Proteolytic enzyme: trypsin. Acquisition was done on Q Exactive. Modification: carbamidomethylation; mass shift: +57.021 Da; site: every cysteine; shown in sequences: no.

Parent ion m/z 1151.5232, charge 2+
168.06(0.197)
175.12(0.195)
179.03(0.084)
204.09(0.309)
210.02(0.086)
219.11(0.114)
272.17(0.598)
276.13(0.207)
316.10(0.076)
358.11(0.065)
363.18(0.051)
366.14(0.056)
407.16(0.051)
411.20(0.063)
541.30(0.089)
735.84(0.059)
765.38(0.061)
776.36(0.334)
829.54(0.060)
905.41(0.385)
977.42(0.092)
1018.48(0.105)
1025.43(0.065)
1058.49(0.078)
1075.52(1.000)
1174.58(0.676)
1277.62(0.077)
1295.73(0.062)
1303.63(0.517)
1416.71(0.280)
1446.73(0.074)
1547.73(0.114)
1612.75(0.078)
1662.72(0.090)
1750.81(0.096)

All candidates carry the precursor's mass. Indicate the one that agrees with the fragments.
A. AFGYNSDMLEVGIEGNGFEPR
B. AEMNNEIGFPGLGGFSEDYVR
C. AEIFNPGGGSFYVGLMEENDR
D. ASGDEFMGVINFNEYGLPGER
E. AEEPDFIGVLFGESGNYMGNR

A. Series b and y, matched ions: 12 for A, 2 for B, 1 for C, 1 for D and 1 for E.

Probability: 0.99
Fragment annotation:
175.12	y1
219.11	b2
272.17	y2
276.13	b3
765.38	y14-H2O^2+
776.36	y7
905.41	y8
1018.48	y9
1058.49	y10-NH3
1075.52	y10
1174.58	y11
1303.63	y12
1416.71	y13
1547.73	y14